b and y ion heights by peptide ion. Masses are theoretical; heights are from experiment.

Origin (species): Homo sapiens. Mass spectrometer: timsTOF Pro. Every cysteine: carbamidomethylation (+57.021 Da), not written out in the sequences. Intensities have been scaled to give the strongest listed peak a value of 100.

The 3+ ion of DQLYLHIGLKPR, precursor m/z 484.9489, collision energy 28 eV
[
272.172[46%] "y2"
357.177[56%] "b3"
400.267[68%] "y3"
410.761[61%] "y7++"
442.237[36%] "b7++"
467.303[50%] "y8++"
513.351[49%] "y4"
527.290[52%] "b9++"
548.835[66%] "y9++"
570.372[100%] "y5"
605.377[97%] "y10++"
683.456[88%] "y6"
770.383[43%] "b6"
820.515[43%] "y7"
933.599[79%] "y8"
]

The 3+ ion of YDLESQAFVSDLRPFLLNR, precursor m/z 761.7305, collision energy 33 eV
[
279.098[100%] "b2"
514.822[64%] "y8++"
515.330[69%] "y4"
521.224[61%] "b4"
608.256[53%] "b5"
615.851[91%] "y10++"
738.920[62%] "y12++"
774.438[82%] "y13++"
807.352[45%] "b7"
881.984[89%] "y15++"
946.505[67%] "y16++"
954.420[31%] "b8"
1003.047[58%] "y17++"
1060.560[98%] "y18++"
]

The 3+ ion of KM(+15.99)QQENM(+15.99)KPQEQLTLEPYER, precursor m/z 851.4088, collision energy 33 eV
[
564.278[100%] "y4"
574.265[36%] "b9++"
638.295[72%] "b10++"
661.297[41%] "b5"
693.320[22%] "y5"
702.816[50%] "b11++"
751.878[46%] "y12++"
766.845[38%] "b12++"
806.404[29%] "y6"
815.925[30%] "y13++"
823.387[31%] "b13++"
873.911[20%] "b14++"
889.443[39%] "y14++"
907.452[28%] "y7"
922.376[10%] "b7"
994.974[37%] "b16++"
1020.536[25%] "y8"
1075.015[46%] "y17++"
1125.032[58%] "b18++"
1148.595[9%] "y9"
]

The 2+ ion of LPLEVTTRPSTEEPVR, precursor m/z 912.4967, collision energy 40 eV
[
324.228[44%] "b3"
371.240[100%] "y3"
453.271[30%] "b4"
500.283[48%] "y4"
552.339[37%] "b5"
730.373[26%] "y6"
817.405[8%] "y7"
910.536[35%] "b8"
914.458[44%] "y8"
1007.588[22%] "b9"
1453.753[16%] "b13"
]

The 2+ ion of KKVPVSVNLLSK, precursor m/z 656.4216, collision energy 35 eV
[
257.197[44%] "b2"
347.229[26%] "y3"
356.266[100%] "b3"
453.318[45%] "b4"
460.313[29%] "y4"
574.356[34%] "y5"
639.419[14%] "b6"
673.424[26%] "y6"
738.487[23%] "b7"
760.456[67%] "y7"
852.530[24%] "b8"
859.525[22%] "y8"
956.578[99%] "y9"
965.614[34%] "b9"
1055.646[44%] "y10"
1078.698[29%] "b10"
1165.730[57%] "b11"
1183.741[31%] "y11"
]

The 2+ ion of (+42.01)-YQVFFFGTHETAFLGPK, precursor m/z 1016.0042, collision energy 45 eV
[
244.166[29%] "y2"
334.140[64%] "b2"
414.271[67%] "y4"
433.208[100%] "b3"
580.277[66%] "b4"
727.345[38%] "b5"
733.424[50%] "y7"
862.467[23%] "y8"
874.413[17%] "b6"
999.526[48%] "y9"
1100.573[15%] "y10"
1157.595[35%] "y11"
1304.663[25%] "y12"
1451.732[26%] "y13"
]

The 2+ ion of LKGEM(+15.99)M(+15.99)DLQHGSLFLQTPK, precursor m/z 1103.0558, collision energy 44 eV
[
244.166[100%] "y2"
345.213[82%] "y3"
473.272[77%] "y4"
586.356[55%] "y5"
837.348[58%] "b7"
990.562[60%] "y9"
1215.550[29%] "b10"
1255.679[31%] "y11"
]

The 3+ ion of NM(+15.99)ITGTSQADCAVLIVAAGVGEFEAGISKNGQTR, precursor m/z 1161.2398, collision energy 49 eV
[
262.086[100%] "b2"
375.170[57%] "b3"
461.247[40%] "y4"
476.217[59%] "b4"
533.239[17%] "b5"
634.286[55%] "b6"
721.319[36%] "b7"
849.377[28%] "b8"
920.414[47%] "b9"
1035.441[31%] "b10"
1195.472[44%] "b11"
1365.577[17%] "b13"
1603.776[9%] "b32++"
]

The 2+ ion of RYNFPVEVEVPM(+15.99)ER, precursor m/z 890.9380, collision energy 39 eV
[
548.250[78%] "y4"
581.283[57%] "b4"
647.318[99%] "y5"
678.336[72%] "b5"
875.429[31%] "y7"
906.447[37%] "b7"
1134.558[58%] "b9"
1233.626[100%] "b10"
1347.661[31%] "y11"
]

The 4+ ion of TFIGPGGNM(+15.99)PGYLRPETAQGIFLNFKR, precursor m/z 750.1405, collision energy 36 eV
[
249.123[94%] "b2"
303.214[52%] "y2"
362.207[63%] "b3"
412.742[40%] "y6++"
419.229[100%] "b4"
450.282[90%] "y3"
469.285[79%] "y7++"
497.795[58%] "y8++"
561.825[50%] "y9++"
564.325[90%] "y4"
573.303[48%] "b6"
647.867[8%] "y11++"
677.409[75%] "y5"
744.367[22%] "b8"
760.915[42%] "y13++"
824.478[98%] "y6"
838.965[43%] "y14++"
895.507[35%] "y15++"
937.562[38%] "y7"
977.039[76%] "y16++"
988.456[84%] "b10"
994.583[45%] "y8"
1002.486[27%] "b19++"
1005.550[39%] "y17++"
1030.997[78%] "b20++"
1054.076[74%] "y18++"
1087.539[8%] "b21++"
1122.642[8%] "y9"
1127.594[49%] "y19++"
1161.073[42%] "b22++"
1184.615[47%] "y20++"
1213.126[40%] "y21++"
1241.637[19%] "y22++"
1294.727[21%] "y11"
1520.822[17%] "y13"
]

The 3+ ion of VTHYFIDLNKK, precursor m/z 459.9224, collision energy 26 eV
[
275.208[53%] "y2"
309.184[100%] "y5++"
338.182[55%] "b3"
389.251[39%] "y3"
501.246[60%] "b4"
502.335[58%] "y4"
589.322[55%] "y9++"
617.362[59%] "y5"
639.846[53%] "y10++"
648.314[31%] "b5"
730.446[53%] "y6"
876.425[31%] "b7"
877.514[53%] "y7"
1040.578[10%] "y8"
]

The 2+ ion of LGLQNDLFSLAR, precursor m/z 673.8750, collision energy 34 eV
[
246.156[17%] "y2"
359.240[12%] "y3"
412.255[11%] "b4"
446.272[27%] "y4"
526.298[18%] "b5"
593.341[57%] "y5"
641.325[11%] "b6"
706.425[32%] "y6"
754.409[21%] "b7"
821.452[33%] "y7"
935.495[100%] "y8"
988.510[3%] "b9"
1063.553[38%] "y9"
1101.594[8%] "b10"
1176.637[13%] "y10"
1233.659[19%] "y11"
]